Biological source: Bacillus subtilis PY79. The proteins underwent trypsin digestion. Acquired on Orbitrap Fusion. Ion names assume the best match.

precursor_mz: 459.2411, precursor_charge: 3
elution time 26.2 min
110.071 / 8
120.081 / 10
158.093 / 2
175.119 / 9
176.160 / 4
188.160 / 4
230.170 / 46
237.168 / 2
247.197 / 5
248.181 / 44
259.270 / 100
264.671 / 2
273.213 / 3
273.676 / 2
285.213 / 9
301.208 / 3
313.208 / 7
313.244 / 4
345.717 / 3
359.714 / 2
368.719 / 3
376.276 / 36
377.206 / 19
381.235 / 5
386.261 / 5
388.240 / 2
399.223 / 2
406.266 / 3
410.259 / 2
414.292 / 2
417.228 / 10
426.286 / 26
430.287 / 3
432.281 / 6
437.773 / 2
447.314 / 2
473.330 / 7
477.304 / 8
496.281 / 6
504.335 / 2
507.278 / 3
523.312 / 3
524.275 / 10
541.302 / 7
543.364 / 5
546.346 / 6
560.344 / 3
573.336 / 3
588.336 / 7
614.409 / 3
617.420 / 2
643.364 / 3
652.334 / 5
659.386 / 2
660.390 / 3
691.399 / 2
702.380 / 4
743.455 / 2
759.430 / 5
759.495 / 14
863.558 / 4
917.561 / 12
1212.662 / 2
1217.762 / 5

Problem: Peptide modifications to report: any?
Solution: Yes; a TMT 6/10/11-plex tag on the N-terminus, oxidation on M1, oxidation on M6 and a TMT 6/10/11-plex tag on K7.

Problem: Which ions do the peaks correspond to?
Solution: 120.081 imm(F) | 230.170 whole tag | 376.276 y1+ | 377.206 b1+ | 496.281 a2+ | 523.312 y2+ | 524.275 b2+ | 546.346 y3-CH4SO+ | 588.336 b3-CH4SO+ | 652.334 b3+ | 660.390 y4-CH4SO+ | 702.380 b4-CH4SO+

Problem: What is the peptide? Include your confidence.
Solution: (tmt)-M(ox)FQNSM(ox)K(tmt)
P(correct): 99%

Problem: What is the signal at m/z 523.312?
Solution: m/z: 523.312 | Ion: y2+ | Description: the last 2 residues (MK), charge 1+

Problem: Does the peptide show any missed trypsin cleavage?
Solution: There are none.

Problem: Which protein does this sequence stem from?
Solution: 2-oxoglutarate dehydrogenase E1 component (odhA, P23129), residues 1 to 7.

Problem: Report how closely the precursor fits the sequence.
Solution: Theoretical m/z 459.2420; mass error -1.9 ppm.